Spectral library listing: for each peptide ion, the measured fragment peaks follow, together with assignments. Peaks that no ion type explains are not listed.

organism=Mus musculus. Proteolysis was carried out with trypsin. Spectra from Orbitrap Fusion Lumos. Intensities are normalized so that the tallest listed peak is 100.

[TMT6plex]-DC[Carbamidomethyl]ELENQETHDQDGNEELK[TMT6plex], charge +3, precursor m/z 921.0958
230.170=85.4 "intact tag";239.114=23.8 "int TH";253.094=35.4 "int HD"
345.197=22.1 "b1";354.142=24.2 "int THD";376.276=61.8 "y1"
489.360=40.8 "y2";505.229=20.7 "b2";606.277=24.1 "a3"
618.403=22.9 "y3";634.271=100.0 "b3";719.360=20.3 "a4"
747.355=54.1 "b4";747.443=22.0 "y4";876.396=84.0 "b5"
918.511=34.7 "y6";990.441=35.8 "b6";1118.501=30.9 "b7"
1247.543=27.2 "b8";1330.577=19.9 "b9-H2O"
Probability: 0.99

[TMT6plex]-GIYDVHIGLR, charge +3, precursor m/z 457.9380
136.076=21.7 "imm(Y)";143.118=9.0 "int IG-CO";158.093=12.2 "y1-NH3"
171.113=6.0 "int IG";175.119=29.6 "y1";209.140=4.1 "int VH-CO"
223.156=18.6 "int HI-CO";230.171=33.7 "intact tag";237.135=9.3 "int VH"
251.151=9.0 "int HI";259.197=2.9 "a1";271.177=6.7 "y2-NH3"
287.192=18.4 "b1";298.188=18.0 "y5(2+)";328.199=10.0 "y3-NH3"
345.225=38.1 "y3";352.162=2.6 "int DVH";372.282=18.6 "a2"
400.277=30.4 "b2";441.283=5.3 "y4-NH3";535.344=5.1 "a3"
563.340=15.1 "b3";578.342=2.6 "y5-NH3";595.369=15.5 "y5"
678.367=100.0 "b4";694.437=3.3 "y6";749.440=4.9 "a5"
777.435=8.7 "b5";809.465=2.4 "y7"
Probability: 0.99

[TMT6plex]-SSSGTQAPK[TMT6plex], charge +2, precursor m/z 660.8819
230.171=100.0 "intact tag";289.208=10.9 "a1";317.203=20.4 "b1"
376.240=8.1 "a2";376.276=19.5 "y1";404.234=9.6 "b2"
463.272=4.2 "a3";473.329=73.0 "y2";491.267=7.4 "b3"
544.366=16.0 "y3";548.289=8.7 "b4";621.342=7.7 "a5"
631.326=5.1 "b5-H2O";649.336=14.3 "b5";651.874=6.6 "precursor-H2O(2+)"
672.426=4.7 "y4";749.399=13.7 "a6";759.384=7.9 "b6-H2O"
773.472=4.4 "y5";777.394=46.2 "b6";820.435=8.4 "a7"
830.427=3.2 "b7-H2O";830.494=6.1 "y6";848.431=35.7 "b7"
917.529=3.8 "y7";1004.554=4.7 "y8"
Probability: 0.99